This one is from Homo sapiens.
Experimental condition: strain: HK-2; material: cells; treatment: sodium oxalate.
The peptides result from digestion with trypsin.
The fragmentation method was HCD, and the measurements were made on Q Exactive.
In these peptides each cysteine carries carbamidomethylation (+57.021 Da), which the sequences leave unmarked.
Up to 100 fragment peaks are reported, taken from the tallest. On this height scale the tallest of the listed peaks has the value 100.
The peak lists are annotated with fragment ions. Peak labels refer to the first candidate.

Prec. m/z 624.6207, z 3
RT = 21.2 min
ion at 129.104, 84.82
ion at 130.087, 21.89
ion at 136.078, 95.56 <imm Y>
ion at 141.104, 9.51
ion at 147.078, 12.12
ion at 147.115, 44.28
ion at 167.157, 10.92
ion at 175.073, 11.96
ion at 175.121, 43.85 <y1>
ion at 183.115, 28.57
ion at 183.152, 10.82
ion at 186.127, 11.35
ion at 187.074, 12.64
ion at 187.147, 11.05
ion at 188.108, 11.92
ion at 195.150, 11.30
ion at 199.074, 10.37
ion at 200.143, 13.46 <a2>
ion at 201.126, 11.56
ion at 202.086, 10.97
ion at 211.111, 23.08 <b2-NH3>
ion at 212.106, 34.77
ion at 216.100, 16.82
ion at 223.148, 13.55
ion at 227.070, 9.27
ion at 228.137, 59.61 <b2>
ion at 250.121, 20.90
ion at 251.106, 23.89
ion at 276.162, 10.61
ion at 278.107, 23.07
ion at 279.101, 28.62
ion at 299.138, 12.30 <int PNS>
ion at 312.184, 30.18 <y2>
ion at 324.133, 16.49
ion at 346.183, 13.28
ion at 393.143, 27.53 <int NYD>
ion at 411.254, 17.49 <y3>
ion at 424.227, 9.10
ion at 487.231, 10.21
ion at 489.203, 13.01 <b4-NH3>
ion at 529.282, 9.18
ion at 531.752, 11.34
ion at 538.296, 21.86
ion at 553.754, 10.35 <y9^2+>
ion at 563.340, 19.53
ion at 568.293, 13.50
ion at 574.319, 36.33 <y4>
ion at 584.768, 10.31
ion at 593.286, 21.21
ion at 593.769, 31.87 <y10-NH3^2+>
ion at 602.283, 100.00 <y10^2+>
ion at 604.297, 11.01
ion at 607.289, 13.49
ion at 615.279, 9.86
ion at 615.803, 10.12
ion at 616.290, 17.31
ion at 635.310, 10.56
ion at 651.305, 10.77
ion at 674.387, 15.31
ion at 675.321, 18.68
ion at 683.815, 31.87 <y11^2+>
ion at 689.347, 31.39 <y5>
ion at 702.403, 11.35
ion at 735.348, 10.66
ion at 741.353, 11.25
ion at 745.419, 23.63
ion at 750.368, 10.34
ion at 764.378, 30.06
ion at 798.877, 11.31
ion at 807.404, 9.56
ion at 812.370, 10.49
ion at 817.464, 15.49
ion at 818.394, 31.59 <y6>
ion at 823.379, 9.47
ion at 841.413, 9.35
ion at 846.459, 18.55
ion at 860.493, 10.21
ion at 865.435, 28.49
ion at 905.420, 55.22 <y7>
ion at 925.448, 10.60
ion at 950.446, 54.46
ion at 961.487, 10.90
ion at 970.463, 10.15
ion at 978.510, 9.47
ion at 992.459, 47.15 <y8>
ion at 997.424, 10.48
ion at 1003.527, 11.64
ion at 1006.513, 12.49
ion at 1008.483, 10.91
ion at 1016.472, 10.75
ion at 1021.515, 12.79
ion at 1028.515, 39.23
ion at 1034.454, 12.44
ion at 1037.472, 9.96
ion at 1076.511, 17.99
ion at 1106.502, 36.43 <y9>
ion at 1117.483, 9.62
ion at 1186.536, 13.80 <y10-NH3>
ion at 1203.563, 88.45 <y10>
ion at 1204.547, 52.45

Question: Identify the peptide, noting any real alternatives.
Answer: INYDYPNSSEDYVHR
How sure: near certain
Lower-ranked matches: none close

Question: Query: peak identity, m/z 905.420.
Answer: For m/z 905.420, the assignment is y7: the last 7 residues (SEDYVHR), charge 1+.

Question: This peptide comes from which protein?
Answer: Probable ATP-dependent RNA helicase DDX17 (DDX17, Q92841), residues 491 to 505.

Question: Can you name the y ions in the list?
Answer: y1, y2, y3, y4, y5, y6, y7, y8, y9, y10 and y11.

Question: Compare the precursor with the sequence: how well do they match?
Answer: From the calculated m/z, 624.6113, an error of +15.0 ppm follows.